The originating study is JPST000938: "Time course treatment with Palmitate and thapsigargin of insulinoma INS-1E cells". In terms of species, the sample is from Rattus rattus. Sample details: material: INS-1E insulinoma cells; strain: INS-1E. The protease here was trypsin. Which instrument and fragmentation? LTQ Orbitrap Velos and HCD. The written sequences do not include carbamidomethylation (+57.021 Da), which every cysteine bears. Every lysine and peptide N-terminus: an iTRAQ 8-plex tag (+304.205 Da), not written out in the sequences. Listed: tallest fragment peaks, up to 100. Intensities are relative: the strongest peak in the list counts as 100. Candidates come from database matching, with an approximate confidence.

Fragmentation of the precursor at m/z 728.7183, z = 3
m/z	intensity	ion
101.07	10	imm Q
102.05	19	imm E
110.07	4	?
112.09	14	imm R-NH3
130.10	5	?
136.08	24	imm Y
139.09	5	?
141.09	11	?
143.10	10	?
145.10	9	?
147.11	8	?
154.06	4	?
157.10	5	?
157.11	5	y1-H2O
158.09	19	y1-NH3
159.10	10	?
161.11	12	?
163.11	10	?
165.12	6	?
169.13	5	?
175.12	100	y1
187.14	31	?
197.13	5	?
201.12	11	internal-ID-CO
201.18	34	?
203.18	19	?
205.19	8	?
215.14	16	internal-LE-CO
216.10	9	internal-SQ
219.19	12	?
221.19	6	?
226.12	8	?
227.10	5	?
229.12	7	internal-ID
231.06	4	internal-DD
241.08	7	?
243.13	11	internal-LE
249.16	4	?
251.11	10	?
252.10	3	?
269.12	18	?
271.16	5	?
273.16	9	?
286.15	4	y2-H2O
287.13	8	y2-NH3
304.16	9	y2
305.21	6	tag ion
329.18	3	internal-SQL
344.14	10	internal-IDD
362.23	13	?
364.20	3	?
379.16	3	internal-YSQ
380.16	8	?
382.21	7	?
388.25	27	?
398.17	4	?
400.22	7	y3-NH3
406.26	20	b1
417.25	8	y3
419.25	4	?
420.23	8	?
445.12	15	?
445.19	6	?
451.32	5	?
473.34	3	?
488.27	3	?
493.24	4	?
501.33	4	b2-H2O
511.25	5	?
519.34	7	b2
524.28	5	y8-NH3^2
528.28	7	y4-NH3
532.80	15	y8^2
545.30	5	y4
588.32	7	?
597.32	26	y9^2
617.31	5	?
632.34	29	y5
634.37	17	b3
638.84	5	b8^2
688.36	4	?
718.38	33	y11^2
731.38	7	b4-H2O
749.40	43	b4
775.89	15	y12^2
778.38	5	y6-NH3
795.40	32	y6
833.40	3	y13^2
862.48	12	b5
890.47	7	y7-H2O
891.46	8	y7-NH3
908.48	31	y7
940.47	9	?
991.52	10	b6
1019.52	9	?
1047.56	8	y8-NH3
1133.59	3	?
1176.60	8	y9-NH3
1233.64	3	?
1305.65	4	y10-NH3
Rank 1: TIDDLEERLYSQLER (prob. 99%)
Formula: C87[13C]7H154N25[15N]O33
Bonds covered: 14 of 14
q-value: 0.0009
Source protein: Isoform 3 of Tropomyosin alpha-3 chain (Tpm3, Q63610-3)
Position in protein: 216-230
Observed mass: 2183.133 Da